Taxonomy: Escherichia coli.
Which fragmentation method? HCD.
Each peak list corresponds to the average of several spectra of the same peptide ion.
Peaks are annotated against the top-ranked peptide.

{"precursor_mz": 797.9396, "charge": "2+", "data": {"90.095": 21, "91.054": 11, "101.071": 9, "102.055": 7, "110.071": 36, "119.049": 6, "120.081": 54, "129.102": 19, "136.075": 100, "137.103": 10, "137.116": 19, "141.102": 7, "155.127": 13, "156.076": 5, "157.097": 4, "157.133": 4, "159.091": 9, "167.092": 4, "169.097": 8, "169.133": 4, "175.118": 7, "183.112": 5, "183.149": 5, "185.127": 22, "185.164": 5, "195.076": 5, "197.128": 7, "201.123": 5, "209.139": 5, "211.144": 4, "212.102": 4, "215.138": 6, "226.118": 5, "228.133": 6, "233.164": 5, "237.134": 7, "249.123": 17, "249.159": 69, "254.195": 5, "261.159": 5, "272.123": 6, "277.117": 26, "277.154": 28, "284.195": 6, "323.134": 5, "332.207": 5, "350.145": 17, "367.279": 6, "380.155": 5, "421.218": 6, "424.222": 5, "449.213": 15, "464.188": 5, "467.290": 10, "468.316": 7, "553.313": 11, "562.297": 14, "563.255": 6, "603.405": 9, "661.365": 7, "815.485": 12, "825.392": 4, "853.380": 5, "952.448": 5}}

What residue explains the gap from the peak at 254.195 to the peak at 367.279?
With a residue mass of 113.084, leucine or isoleucine (L/I) matches the gap of 113.084.

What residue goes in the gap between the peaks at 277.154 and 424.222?
Measured gap 147.068 versus residue mass 147.068: a match to phenylalanine (F).

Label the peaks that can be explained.
155.13: y1 +K(+8.01)
254.20: y2 +V
367.28: y3 +L
603.41: y5 +HV
815.49: y7 +PD
277.15: b2 +YI
424.22: b3 +F
137.12: y1-H2O
249.16: a2
209.14: int. HV-CO
212.10: int. NP
228.13: int. LN
233.16: int. IF-CO
237.13: int. HV
249.12: int. FE-CO
261.16: int. IF
277.12: int. FE
350.15: int. PDH
449.21: int. PDHV
464.19: int. NPDH
562.30: int. PDHVL
661.37: int. PDHVLV
102.06: E immonium
110.07: H immonium
120.08: F immonium
136.08: Y immonium

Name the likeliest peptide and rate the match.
{"YIFELNPDHVLVK(+8.01)": 0.99}